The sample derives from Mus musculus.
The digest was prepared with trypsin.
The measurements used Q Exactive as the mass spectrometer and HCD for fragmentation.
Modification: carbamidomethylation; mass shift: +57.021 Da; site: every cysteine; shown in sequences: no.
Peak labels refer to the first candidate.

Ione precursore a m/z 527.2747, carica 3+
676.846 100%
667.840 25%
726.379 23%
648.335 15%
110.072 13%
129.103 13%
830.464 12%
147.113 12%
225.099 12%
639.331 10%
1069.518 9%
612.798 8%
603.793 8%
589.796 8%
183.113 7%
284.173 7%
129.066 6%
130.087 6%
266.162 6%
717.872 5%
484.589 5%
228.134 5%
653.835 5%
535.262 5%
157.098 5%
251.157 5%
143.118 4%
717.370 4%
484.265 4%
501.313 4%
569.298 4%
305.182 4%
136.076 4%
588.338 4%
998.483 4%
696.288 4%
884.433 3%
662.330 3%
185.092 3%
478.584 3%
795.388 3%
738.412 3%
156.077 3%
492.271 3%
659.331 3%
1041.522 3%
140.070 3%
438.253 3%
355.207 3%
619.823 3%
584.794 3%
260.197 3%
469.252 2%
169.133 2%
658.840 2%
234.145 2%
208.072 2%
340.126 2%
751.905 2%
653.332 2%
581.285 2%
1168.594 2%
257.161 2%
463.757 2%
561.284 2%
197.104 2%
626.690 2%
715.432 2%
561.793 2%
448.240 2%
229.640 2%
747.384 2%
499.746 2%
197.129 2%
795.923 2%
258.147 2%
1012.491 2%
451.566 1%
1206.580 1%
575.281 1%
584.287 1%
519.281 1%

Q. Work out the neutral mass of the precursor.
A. First m/z − 1.00728, then × 3: 1578.802 Da.

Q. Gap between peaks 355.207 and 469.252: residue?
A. Gap 114.045: asparagine (N), residue mass 114.043.

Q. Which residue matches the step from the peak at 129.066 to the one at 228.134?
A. The match is valine (V): gap 99.068, residue mass 99.068.

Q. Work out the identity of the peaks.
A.
147.113,y(1)+ +K
284.173,y(2)+ +H
355.207,y(3)+ +A
469.252,y(4)+ +N
438.253,y(7)++ +RLH
569.298,y(9)++ +FD
619.823,y(10)++ +T
648.335,y(11)++ +G
676.846,y(12)++ +G
451.566,y(12)+++
726.379,y(13)++ +V
484.589,y(13)+++
129.066,b(2)+ +GA
228.134,b(3)+ +V
129.103,y(1)-H2O+
130.087,y(1)-NH3+
266.162,y(2)-H2O+
639.331,y(11)-H2O++
667.840,y(12)-H2O++
717.872,y(13)-NH3++
157.098,internal-VG
110.072,imm(H)

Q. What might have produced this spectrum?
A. {"GAVGGTFDRLHNAHK": "99%"}